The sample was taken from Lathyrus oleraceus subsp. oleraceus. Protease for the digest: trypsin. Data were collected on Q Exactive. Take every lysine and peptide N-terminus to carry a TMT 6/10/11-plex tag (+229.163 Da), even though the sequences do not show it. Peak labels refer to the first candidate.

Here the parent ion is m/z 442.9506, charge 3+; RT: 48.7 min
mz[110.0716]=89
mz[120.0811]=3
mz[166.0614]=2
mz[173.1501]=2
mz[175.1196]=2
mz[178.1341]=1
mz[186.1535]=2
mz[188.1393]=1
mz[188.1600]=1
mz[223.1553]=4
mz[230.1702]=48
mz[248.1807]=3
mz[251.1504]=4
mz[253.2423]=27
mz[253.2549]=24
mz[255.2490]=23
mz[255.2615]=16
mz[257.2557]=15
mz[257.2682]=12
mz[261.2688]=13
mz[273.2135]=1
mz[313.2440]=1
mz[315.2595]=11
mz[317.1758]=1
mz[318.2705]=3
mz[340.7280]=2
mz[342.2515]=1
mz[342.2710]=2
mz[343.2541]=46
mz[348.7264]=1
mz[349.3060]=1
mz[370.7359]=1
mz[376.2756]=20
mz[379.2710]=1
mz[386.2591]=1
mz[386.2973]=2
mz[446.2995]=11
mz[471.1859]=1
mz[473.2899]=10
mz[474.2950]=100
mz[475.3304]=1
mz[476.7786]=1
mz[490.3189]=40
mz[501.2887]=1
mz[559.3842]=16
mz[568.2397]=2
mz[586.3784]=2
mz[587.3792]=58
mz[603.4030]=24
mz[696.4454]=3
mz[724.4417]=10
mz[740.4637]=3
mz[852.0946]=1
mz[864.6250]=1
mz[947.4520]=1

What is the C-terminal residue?
K (lysine).

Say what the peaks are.
y1 = 376.2756, y2 = 490.3189, y3 = 603.4030, y4 = 740.4637, y4^2 = 370.7359, b1 = 343.2541, b2 = 474.2950, b3 = 587.3792, b4 = 724.4417, y2-17 = 473.2899, y3-17 = 586.3784, a1 = 315.2595, a2 = 446.2995, a3 = 559.3842, a4 = 696.4454, int IH-28 = 223.1553, int IH = 251.1504, immonium H = 110.0716, intact tag = 230.1702

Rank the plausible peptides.
1) LMIHLNK (confidence 99%)

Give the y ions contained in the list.
y1, y2, y3 and y4.

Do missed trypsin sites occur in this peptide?
Missed sites: 0.

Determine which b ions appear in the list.
b1, b2, b3 and b4.